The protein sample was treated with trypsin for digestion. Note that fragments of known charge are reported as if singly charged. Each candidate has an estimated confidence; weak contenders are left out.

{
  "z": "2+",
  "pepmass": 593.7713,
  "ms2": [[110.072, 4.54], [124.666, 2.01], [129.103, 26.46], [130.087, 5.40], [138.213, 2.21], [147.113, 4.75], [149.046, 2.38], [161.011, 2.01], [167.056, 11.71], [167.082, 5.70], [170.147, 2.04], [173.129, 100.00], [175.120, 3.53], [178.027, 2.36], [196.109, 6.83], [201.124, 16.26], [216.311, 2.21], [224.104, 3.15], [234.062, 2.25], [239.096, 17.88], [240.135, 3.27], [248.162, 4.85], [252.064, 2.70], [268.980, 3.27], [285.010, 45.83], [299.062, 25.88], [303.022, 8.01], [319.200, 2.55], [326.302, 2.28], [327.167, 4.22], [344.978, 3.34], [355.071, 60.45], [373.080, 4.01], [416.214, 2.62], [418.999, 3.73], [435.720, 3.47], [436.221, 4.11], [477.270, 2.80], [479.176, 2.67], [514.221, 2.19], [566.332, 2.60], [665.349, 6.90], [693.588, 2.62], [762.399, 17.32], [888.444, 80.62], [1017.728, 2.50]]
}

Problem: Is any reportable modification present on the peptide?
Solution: Yes. On the peptide: phosphorylation on S4.

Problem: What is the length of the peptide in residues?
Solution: 12 residues.

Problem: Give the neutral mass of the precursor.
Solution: Multiplying (m/z − 1.00728) by 2 gives a neutral mass of 1185.528 Da.

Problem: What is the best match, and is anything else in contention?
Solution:
* SIGS(ph)PSTSAATK, 99%

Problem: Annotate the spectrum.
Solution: a2 = 173.129, y10-98 = 888.444, y1-18 = 129.103, y8 = 762.399, b2 = 201.124, y7 = 665.349, y1-17 = 130.087, y2 = 248.162, y1 = 147.113, b4-98 = 327.167, b3-18 = 240.135, y5 = 477.270, y9-98^2+ = 416.214, y3 = 319.200